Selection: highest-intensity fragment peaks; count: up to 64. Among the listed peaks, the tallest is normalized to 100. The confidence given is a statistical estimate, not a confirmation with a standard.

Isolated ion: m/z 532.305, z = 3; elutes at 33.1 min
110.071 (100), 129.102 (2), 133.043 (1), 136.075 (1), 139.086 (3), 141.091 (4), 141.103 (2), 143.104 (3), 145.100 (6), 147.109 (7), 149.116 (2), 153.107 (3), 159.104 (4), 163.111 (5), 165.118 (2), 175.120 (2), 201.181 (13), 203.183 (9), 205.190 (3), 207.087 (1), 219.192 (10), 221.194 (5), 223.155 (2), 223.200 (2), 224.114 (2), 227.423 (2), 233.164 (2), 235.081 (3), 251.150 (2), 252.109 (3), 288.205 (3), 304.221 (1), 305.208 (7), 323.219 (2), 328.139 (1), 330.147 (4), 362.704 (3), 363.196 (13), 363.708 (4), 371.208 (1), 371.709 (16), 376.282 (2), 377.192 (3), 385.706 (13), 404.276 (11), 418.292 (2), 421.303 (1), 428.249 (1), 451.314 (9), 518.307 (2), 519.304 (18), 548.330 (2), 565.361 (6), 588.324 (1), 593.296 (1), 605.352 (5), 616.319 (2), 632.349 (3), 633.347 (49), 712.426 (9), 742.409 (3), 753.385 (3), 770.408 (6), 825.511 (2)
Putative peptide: [+304.2054]-VDNHLFNK[+304.2054]
Chance of being right: 0.99
Alternative assignments: none in contention
Calculated mass: 1593.9088 Da; Explained intensity: 60%; Bond coverage: 7 of 7; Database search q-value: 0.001
Peak assignments: 110.071 [H immonium], 223.155 [internal-HL-CO], 224.114 [internal-NH-CO], 251.150 [internal-HL], 252.109 [internal-NH], 376.282 [a1], 377.192 [b4-NH3++], 385.706 [b4++], 404.276 [b1], 451.314 [y1], 519.304 [b2], 548.330 [y2-NH3], 565.361 [y2], 605.352 [a3], 616.319 [b3-NH3], 633.347 [b3], 712.426 [y3], 742.409 [a4], 753.385 [b4-NH3], 770.408 [b4], 825.511 [y4]

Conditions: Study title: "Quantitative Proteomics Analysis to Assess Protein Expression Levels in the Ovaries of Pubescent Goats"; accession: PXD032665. Species: Capra hircus. Cleaved with trypsin. Acquisition instrument: Q Exactive HF.